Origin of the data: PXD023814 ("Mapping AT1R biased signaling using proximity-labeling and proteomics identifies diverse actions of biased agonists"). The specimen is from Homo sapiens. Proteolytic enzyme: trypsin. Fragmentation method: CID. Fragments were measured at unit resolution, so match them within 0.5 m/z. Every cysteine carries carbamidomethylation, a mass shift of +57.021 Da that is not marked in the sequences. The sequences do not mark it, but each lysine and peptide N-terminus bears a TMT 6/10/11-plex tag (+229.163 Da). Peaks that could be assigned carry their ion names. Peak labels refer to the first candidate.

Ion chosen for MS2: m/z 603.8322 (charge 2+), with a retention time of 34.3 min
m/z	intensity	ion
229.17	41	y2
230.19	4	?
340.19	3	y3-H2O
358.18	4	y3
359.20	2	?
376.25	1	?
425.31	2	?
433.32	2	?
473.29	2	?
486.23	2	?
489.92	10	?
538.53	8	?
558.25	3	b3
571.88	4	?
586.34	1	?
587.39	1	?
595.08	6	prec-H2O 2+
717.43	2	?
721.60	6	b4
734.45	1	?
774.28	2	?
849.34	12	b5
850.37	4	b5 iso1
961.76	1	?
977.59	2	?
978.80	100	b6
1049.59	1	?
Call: LSQYQEPL
ID confidence: 0.99
Modified residues: only the fixed ones
Chemical formula: C52[13C]4H88N11[15N]O17
Calculated mass: 1205.6495 Da
Precursor mass error: +0.3 ppm
Protein match: Propionyl-CoA carboxylase alpha chain, mitochondrial (PCCA, P05165)
Termini: one end was not made by the enzyme